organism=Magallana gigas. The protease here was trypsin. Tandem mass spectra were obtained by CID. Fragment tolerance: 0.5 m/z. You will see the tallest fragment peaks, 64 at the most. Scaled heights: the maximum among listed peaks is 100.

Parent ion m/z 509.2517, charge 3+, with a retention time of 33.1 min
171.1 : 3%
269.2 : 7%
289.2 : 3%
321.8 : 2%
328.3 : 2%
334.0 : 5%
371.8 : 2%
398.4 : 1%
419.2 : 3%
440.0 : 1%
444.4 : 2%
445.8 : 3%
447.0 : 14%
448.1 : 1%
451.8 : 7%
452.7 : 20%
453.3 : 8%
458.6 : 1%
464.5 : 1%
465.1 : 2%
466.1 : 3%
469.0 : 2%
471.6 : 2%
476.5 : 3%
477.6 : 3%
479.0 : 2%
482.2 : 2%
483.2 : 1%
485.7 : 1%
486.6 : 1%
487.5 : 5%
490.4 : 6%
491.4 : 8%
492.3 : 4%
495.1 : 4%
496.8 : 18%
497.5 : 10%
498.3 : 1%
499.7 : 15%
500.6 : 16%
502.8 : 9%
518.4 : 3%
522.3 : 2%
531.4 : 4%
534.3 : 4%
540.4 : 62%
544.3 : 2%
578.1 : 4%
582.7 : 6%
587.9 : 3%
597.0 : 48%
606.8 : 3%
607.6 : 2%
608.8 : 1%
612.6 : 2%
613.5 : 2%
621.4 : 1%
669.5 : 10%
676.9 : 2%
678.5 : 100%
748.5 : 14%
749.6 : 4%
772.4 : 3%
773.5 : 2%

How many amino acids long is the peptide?
Length: 14 residues.

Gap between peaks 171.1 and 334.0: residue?
With a residue mass of 163.1, tyrosine (Y) matches the gap of 162.9.

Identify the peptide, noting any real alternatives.
GLYLSSYSHGGQTR, probability 0.99

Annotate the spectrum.
m/z 678.5: y12++
m/z 540.4: y10++
m/z 597.0: y11++
m/z 452.7: y12+++
m/z 496.8: y9++
m/z 447.0: b4
m/z 669.5: y12-H2O++ or y12-NH3++
m/z 453.3: y8++
m/z 334.0: b3
m/z 534.3: b5
m/z 171.1: b2
m/z 448.1: b4 isotope

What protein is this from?
Aminopeptidase N (A0A8W8MFB7), residues 232 to 245.

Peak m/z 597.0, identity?
The peak at m/z 597.0 is the ion y11++, which here means the last 11 residues (LSSYSHGGQTR), charge 2+.

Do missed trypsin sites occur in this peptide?
Zero missed sites.

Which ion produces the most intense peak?
m/z 678.5 is y12++: the last 12 residues (YLSSYSHGGQTR), charge 2+.